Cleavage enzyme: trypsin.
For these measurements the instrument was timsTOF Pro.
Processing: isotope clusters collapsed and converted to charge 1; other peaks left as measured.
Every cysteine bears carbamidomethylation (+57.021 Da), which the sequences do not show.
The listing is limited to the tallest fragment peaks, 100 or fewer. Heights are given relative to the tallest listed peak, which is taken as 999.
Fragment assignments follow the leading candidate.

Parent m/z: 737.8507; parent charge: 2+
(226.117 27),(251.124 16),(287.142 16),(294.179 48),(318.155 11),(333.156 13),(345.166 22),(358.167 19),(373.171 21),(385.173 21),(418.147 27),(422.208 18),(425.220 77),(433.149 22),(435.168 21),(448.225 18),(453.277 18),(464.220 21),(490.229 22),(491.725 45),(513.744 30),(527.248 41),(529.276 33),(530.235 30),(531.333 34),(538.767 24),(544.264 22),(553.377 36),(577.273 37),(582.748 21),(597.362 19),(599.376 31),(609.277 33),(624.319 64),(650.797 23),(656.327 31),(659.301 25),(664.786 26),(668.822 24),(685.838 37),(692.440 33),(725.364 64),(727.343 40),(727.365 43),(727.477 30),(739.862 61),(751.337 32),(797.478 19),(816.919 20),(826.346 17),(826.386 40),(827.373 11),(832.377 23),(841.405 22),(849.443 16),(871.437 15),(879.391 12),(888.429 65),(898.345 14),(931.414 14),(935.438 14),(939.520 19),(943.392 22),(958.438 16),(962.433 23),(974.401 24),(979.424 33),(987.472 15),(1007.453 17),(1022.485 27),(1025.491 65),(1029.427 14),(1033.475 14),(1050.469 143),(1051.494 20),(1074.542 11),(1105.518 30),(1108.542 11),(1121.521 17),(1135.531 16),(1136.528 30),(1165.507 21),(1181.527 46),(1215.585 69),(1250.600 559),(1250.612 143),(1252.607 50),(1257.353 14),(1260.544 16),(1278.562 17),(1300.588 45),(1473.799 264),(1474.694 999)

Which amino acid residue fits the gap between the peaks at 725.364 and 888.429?
Subtraction gives 163.065, which matches the residue mass of tyrosine (Y) (163.063).

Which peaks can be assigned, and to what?
- 294.179: y2+
- 425.220: y3+
- 624.319: y5+
- 725.364: y6+
- 888.429: y7+
- 1025.491: y8+
- 577.273: y9++
- 1250.600: y10+
- 979.424: b8+
- 490.229: b8++
- 1050.469: b9+
- 1181.527: b10+
- 664.786: b11++
- 1135.531: y9-H2O+
- 1136.528: y9-NH3+
- 582.748: b10-NH3++
- 1022.485: a9+
- 1474.694: parent+
- 530.235: internal-QHYT

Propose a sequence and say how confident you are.
SHPQHYTQAMFK, 99%

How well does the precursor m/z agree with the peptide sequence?
From the calculated m/z, 737.8484, an error of +3.1 ppm follows.